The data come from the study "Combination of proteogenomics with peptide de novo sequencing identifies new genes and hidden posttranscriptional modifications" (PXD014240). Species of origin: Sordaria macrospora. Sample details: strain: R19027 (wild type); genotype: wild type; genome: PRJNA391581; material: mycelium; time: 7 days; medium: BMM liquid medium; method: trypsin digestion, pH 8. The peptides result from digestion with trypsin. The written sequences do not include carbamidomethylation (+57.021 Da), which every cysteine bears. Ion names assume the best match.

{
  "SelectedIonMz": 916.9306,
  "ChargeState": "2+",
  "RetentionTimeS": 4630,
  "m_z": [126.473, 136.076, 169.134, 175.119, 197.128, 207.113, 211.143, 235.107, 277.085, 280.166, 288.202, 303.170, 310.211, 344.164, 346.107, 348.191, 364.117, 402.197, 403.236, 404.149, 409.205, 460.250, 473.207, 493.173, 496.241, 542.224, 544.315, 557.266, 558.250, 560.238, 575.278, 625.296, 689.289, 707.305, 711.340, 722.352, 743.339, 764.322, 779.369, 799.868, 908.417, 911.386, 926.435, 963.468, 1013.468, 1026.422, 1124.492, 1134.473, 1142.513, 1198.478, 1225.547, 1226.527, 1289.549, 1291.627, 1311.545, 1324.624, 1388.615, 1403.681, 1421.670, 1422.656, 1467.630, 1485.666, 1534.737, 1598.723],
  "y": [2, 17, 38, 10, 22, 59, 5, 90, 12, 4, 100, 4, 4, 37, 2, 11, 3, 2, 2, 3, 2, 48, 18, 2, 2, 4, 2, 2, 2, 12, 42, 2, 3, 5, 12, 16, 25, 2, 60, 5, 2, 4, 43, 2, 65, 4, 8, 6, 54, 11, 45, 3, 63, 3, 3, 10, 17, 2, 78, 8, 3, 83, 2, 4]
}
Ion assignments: 175.119 -> y1 +R; 288.202 -> y2 +L; 460.250 -> y4 +GD; 575.278 -> y5 +N(+0.98); 722.352 -> y6 +F; 779.369 -> y7 +G; 926.435 -> y8 +F; 1013.468 -> y9 +S; 1142.513 -> y10 +E; 1289.549 -> y11 +M(+15.99); 1388.615 -> y12 +V; 1485.666 -> y13 +P; 743.339 -> y13 2+; 235.107 -> b2 +AY; 348.191 -> b3 +L; 544.315 -> b5 +PV; 557.266 -> y5-H2O; 558.250 -> y5-NH3; 1124.492 -> y10-H2O; 1225.547 -> y11-CH4SO; 1324.624 -> y12-CH4SO; 1421.670 -> y13-CH4SO; 711.340 -> y13-CH4SO 2+; 207.113 -> a2; 908.417 -> parent-NH3 2+; 169.134 -> int PV-CO; 197.128 -> int PV; 211.143 -> int LP; 277.085 -> int M(+15.99)E; 310.211 -> int LPV; 344.164 -> int PVM(+15.99); 346.107 -> int M(+15.99)ES-H2O; 364.117 -> int M(+15.99)ES; 473.207 -> int PVM(+15.99)E; 560.238 -> int PVM(+15.99)ES; 707.305 -> int PVM(+15.99)ESF; 136.076 -> imm(Y)
Candidate sequences:
1. AYLPVM(+15.99)ESFGFN(+0.98)GDLR [99%]
Modified residues: oxidation on M6 and deamidation on N12 | Molecular formula: C83H121N19O26S | Intensity explained: 92% | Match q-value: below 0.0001 | Measured neutral mass: 1831.847 Da